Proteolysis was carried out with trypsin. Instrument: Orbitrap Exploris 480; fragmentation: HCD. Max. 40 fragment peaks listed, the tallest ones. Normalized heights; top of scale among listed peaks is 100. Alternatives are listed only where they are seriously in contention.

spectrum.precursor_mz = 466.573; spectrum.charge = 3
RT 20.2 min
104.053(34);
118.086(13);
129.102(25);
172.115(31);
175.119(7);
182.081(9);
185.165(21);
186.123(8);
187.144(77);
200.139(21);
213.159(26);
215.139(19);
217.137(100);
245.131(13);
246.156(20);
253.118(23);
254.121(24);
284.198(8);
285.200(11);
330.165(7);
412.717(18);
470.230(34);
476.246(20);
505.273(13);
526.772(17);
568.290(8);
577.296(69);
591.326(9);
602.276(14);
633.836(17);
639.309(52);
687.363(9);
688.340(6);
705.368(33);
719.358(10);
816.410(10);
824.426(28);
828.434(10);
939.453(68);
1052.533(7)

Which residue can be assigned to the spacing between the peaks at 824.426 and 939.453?
The step is 115.027; aspartate (D) has residue mass 115.027 and matches it.

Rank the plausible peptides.
- MITIDGKYTEAR: 0.90

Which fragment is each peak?
- imm(M), 104.053
- y1, 175.119
- internal GK, 186.123
- internal IT-CO, 187.144
- internal IT, 215.139
- a2, 217.137
- b2, 245.131
- y2, 246.156
- internal TID, 330.165
- y7^2, 412.717
- y8^2, 470.230
- y4, 476.246
- y9^2, 526.772
- y10-H2O^2, 568.290
- y10^2, 577.296
- y11^2, 633.836
- y5, 639.309
- y7, 824.426
- y8, 939.453
- y9, 1052.533